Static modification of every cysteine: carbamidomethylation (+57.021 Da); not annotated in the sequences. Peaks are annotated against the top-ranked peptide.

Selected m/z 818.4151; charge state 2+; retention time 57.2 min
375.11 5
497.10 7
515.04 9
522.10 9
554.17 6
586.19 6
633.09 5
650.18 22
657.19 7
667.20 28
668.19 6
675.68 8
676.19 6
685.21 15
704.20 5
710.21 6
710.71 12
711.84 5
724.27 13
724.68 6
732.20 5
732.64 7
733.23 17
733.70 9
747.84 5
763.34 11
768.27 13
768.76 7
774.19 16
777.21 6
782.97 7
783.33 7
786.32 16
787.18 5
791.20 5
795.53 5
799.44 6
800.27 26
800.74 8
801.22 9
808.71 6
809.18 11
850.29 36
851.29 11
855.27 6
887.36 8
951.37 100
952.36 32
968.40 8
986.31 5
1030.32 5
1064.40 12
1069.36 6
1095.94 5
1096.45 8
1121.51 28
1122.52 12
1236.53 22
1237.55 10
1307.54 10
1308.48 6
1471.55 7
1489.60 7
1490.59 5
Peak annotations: 951.37 = y8 | 850.29 = y7 | 952.36 = y8 M+1 | 667.20 = b8-H2O | 1121.51 = y10 | 650.18 = y5 | 1236.53 = y11 | 733.23 = y14²⁺ | 786.32 = b9 | 685.21 = b8 | 768.27 = b9-H2O | 724.27 = y14-H2O²⁺ | 1064.40 = y9 | 1122.52 = y10 M+1 | 763.34 = y6 | 851.29 = y7 M+1 | 809.18 = precursor-H2O²⁺ | 1237.55 = y11 M+1 | 1307.54 = y12 | 515.04 = b6 | 522.10 = y4 | 1096.45 = b12-H2O | 968.40 = b11-H2O | 1471.55 = b15-H2O | 1489.60 = b15 | 657.19 = a8 | 497.10 = b6-H2O | 768.76 = y15²⁺ | 1308.48 = y12 M+1 | 668.19 = b8-H2O M+1 | 855.27 = b10-H2O | 554.17 = b7-H2O | 787.18 = b9 M+1 | 633.09 = y5-NH3 | 986.31 = b11 | 375.11 = y3 | 1490.59 = b15 M+1
Candidate: VAGTADGITSLQM(ox)DIK
Assignment confidence: 0.99
PTMs: oxidation on M13
Molecular formula: C68H118N18O26S
Theoretical neutral mass: 1634.8185 Da
Mass error: -1.8 ppm
Explained intensity: 72%
Neutral mass: 1634.816 Da
Residues the ladder does not order: G3-T4, D14-I15

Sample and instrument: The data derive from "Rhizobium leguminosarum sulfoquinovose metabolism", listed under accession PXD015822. The sample comes from Rhizobium cf. leguminosarum. The study examines how Rhizobium leguminosarum metabolises sulfoquinovose by comparing whole-cell proteomes of cultures grown with and without sulfoquinovose. Five biological replicates per growth condition were analysed by label-free quantification. Recorded for this sample: material: whole cell lysate; treatment: sulfoquinovose. Digestion was done with trypsin. These are CID spectra acquired on LTQ Orbitrap Elite. The fragment scans are low resolution (about ±0.5 m/z).